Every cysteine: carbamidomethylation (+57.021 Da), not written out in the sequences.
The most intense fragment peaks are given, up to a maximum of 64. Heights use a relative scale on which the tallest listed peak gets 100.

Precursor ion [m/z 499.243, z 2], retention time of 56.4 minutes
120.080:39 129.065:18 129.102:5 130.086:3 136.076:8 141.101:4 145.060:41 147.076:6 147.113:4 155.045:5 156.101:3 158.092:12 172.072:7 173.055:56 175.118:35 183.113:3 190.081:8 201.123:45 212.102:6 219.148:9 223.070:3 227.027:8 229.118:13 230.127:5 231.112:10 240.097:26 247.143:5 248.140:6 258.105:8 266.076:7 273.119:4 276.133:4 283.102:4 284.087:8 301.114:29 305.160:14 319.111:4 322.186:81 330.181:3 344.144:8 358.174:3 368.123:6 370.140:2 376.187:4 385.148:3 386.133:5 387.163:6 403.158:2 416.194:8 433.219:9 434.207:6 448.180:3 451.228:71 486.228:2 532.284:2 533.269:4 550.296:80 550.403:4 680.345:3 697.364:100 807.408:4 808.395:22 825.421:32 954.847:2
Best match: [+43.0058]-EQFVEFR (confidence 90%)
Modifications: carbamylation on the N-terminus | Molecular formula: C45H64N12O14 | Calculated monoisotopic mass: 996.4665 Da | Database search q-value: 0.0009 | From protein: Calumenin (CALU, O43852) | Organism: Homo sapiens | Residues the ladder does not order: none
Explained peaks:
- 175.118: y1 +R
- 322.186: y2 +F
- 451.228: y3 +E
- 550.296: y4 +V
- 697.364: y5 +F
- 825.421: y6 +Q
- 173.055: b1 +[+43.0058]-E
- 301.114: b2 +Q
- 448.180: b3 +F
- 158.092: y1-NH3
- 305.160: y2-NH3
- 433.219: y3-H2O
- 532.284: y4-H2O
- 533.269: y4-NH3
- 807.408: y6-H2O
- 808.395: y6-NH3
- 283.102: b2-H2O
- 284.087: b2-NH3
- 145.060: a1
- 273.119: a2
- 201.123: internal VE-CO
- 219.148: internal FV-CO
- 229.118: internal VE
- 247.143: internal FV
- 248.140: internal QF-CO
- 276.133: internal QF
- 358.174: internal FVE-H2O
- 376.187: internal FVE
- 120.080: imm(F)

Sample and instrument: Sampled organism(s): Homo sapiens. The proteins had been digested by trypsin. The instrument was Orbitrap Exploris 480, and the fragmentation method was HCD.